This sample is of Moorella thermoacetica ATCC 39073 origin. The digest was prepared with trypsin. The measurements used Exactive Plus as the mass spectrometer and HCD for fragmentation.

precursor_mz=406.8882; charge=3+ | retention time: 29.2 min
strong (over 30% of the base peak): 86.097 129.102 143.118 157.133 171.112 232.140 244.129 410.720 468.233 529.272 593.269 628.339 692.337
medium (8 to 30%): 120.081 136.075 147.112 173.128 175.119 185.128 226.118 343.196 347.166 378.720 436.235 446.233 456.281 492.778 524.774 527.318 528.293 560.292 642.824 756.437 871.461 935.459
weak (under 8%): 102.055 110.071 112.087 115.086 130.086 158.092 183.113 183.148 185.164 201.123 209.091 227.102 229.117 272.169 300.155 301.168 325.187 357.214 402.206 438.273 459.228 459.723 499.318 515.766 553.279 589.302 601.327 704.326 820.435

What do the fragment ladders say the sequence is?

The precursor ion at m/z 406.8882 carries charge 3+, so its neutral mass is 1217.643 Da.

y series | from C-terminus | start H2O + H+ (19.018):
y1 175.119: +156.101 = R
y2 232.140: +57.021 = G
y3 347.166: +115.026 = D
y4 446.233: +99.067 = V
y5 593.269: +147.036 = M(+15.99)
y6 692.337: +99.068 = V
y7 820.435: +128.098 = K
y8 935.459: +115.024 = D
MH+ - last y ion: 283.19 = an unread stretch

Stepping through the b ions from the N-terminus, beginning from a proton (1.007):
b2 171.112: +170.105 = tentatively A + V, or G + L/I, order unknown
b ion 527.318: +356.206 = an unread stretch

Between the cleavages of b 171.112 and y 935.459, by the precursor mass: 113.09 = L/I

These singly charged ions give only part of the sequence: <gap 170.105>LDKVM(ox)VDGR. Mass does not tell L from I, so L stands for either.

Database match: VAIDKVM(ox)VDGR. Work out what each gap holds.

170.105 Da is VA, whose residues add up to 170.106.
Calculated mass 1217.644 Da; observed 1217.643 Da.

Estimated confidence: 99%
Fragment ions:
mz,ion
86.097,imm(L/I)
112.087,imm(R-NH3)
143.118,a2
157.133,int. AI-CO
158.092,y1-NH3
171.112,b2
175.119,y1
185.128,int. AI
201.123,int. ID-CO
229.117,int. ID
232.140,y2
244.129,int. DK
300.155,int. AID
343.196,int. DKV
347.166,y3
357.214,int. IDK
378.720,y7-CH4SO^2+
402.206,y7-NH3^2+
410.720,y7^2+
436.235,y8-CH4SO^2+
446.233,y4
456.281,int. IDKV
459.228,y8-H2O^2+
459.723,y8-NH3^2+
468.233,y8^2+
492.778,y9-CH4SO^2+
515.766,y9-H2O^2+
524.774,y9^2+
527.318,b5
528.293,y10-CH4SO^2+
529.272,y5-CH4SO
560.292,y10^2+
593.269,y5
628.339,y6-CH4SO
692.337,y6
756.437,y7-CH4SO
820.435,y7
871.461,y8-CH4SO
935.459,y8